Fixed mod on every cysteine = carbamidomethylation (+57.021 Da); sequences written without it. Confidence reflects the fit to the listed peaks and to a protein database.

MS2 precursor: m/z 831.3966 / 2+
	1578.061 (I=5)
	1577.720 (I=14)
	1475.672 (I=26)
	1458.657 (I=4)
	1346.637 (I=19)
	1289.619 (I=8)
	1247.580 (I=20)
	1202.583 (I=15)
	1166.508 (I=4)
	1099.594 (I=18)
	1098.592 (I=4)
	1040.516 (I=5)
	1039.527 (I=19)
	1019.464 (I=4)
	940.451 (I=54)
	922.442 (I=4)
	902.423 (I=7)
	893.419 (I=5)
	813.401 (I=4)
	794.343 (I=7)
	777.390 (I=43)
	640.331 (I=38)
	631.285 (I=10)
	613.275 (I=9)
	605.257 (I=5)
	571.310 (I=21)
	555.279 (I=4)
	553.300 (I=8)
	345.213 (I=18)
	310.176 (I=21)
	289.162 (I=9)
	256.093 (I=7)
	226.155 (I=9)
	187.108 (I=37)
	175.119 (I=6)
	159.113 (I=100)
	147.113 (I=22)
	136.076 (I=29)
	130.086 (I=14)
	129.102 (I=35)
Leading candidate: SVEGSYVYHSGSVYK
Certainty: confident, 99%
Also possible: none in contention
PTMs: none
Elemental formula: C75H108N18O25
Calculated monoisotopic mass: 1660.7733 Da
Precursor error: +3.2 ppm
Backbone bonds with an ion: 12 of 14
Source protein: Rab GDP dissociation inhibitor (G4VC26)
Protein positions: 102-116
Order not shown by the fragments: S1-V2, S12-V13
Fragment annotation: 147.113 y1, 310.176 y2, 553.300 y5, 640.331 y6, 777.390 y7, 940.451 y8, 1039.527 y9, 1202.583 y10, 1289.619 y11, 1346.637 y12, 1475.672 y13, 187.108 b2, 1166.508 b11, 129.102 y1-H2O, 130.086 y1-NH3, 922.442 y8-H2O, 1458.657 y13-NH3, 605.257 b6-H2O, 159.113 a2, 136.076 Imm-Y

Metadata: In terms of species, the sample is from Schistosoma mansoni. Experimental condition: material: esophageal fragment; time: adult, 45 days after mouse infection. Proteolysis: trypsin.